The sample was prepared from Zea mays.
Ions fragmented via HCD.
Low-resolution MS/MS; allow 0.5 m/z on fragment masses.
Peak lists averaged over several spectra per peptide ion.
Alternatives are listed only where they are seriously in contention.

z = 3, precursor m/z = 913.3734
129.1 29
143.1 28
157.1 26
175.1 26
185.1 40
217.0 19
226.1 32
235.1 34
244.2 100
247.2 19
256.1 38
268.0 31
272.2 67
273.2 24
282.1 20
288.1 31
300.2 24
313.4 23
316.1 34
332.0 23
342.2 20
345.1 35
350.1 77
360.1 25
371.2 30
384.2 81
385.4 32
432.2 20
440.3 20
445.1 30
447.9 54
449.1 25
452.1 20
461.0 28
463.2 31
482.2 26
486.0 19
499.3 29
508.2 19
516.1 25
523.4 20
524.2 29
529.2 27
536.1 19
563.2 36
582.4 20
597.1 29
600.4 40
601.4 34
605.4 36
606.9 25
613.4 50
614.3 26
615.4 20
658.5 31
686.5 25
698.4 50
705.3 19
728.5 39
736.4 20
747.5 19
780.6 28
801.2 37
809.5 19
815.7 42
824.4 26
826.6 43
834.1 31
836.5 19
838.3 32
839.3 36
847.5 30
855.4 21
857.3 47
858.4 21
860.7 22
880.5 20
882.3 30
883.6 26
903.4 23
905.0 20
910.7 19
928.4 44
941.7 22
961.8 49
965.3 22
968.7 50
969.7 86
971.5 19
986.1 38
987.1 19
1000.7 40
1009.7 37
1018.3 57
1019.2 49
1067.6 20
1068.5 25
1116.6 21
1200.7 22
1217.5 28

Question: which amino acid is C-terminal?
K, that is, lysine.

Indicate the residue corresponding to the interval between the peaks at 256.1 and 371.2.
Observed 115.1, residue mass 115.0, matched to aspartate (D).

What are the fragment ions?
b2 = 143.1, y2-H2O = 226.1, y2 = 244.2, b3 = 256.1, b4 = 371.2, y4-H3PO4 = 384.2, b5-H2O = 440.3, y4 = 482.2, y5-H3PO4 = 499.3, y5 = 597.1, y6-H3PO4 = 600.4, b6 = 605.4, y6 = 698.4, y7 = 826.6, y14 2+ = 838.3, a9 = 847.5, y15 2+ = 882.3, y16-H3PO4 2+ or b17-H2O 2+ = 883.6, y19 2+ = 1067.6, y9 = 1068.5, y11-H3PO4 = 1200.7

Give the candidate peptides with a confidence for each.
* AAIDSM(ox)VNGTSM(ox)DDDDIEKTDAS(ph)PK	99%

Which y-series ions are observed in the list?
y2, y4, y5, y6, y7, y9, y14, y15 and y19.

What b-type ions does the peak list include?
b2, b3, b4 and b6.